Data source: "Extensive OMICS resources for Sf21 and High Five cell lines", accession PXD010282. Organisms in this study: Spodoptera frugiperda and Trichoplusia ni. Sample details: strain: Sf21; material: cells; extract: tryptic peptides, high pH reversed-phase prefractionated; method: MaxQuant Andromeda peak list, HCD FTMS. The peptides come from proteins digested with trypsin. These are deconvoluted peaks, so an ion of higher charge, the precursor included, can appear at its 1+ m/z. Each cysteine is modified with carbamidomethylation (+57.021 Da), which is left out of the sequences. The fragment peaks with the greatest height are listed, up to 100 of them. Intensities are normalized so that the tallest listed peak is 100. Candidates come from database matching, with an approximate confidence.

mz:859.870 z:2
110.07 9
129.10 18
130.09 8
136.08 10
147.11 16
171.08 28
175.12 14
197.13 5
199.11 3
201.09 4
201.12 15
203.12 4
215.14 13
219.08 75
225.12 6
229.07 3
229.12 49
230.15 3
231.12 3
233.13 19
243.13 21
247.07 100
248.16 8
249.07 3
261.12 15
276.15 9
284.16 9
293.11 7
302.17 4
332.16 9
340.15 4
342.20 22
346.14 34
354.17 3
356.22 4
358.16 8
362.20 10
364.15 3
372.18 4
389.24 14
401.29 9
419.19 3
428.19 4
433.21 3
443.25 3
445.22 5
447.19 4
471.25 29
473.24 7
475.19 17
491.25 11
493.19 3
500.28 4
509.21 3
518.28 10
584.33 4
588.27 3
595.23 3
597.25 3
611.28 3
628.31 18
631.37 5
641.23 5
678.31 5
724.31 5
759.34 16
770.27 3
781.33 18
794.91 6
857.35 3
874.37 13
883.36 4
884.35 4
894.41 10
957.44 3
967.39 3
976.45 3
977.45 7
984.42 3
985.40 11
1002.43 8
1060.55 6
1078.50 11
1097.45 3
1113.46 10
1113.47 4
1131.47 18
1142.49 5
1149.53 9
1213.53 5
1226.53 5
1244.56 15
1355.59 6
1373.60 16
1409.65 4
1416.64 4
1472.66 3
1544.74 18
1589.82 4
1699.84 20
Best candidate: DMVELEQDMHENTK (very high, 99%)
Intensity explained: 61% | Bonds covered: 12 of 13 | Source protein: MICOS complex subunit MIC60 (LOC118270324, A0A9R0D698) | Protein positions: 203-216 | Observed mass: 1717.725 Da | Order taken from the database: D1-M2
Peak identities:
y1: 147.11
y2: 248.16
y3: 362.20
y4: 491.25
y5: 628.31
y6: 759.34
y7: 874.37
y8: 1002.43
y9: 1131.47
y10: 1244.56
y11: 1373.60
y12: 1472.66
b2: 247.07
b3: 346.14
b4: 475.19
b5: 588.27
y1-H2O: 129.10
y1-NH3: 130.09
y2-H2O: 230.15
y4-H2O: 473.24
y5-NH3: 611.28
y7-NH3: 857.35
y8-H2O: 984.42
y8-NH3: 985.40
y9-H2O: 1113.46
y11-H2O: 1355.59
b2-H2O: 229.07
a2: 219.08
a4: 447.19
int. VE-CO: 201.12
int. MV-CO: 203.12
int. EL-CO: 215.14
int. EL-H2O: 225.12
int. VE: 229.12
int. MV: 231.12
int. EL: 243.13
int. VEL: 342.20
int. ELE-H2O: 354.17
int. ELE: 372.18
int. VELE: 471.25
immonium H: 110.07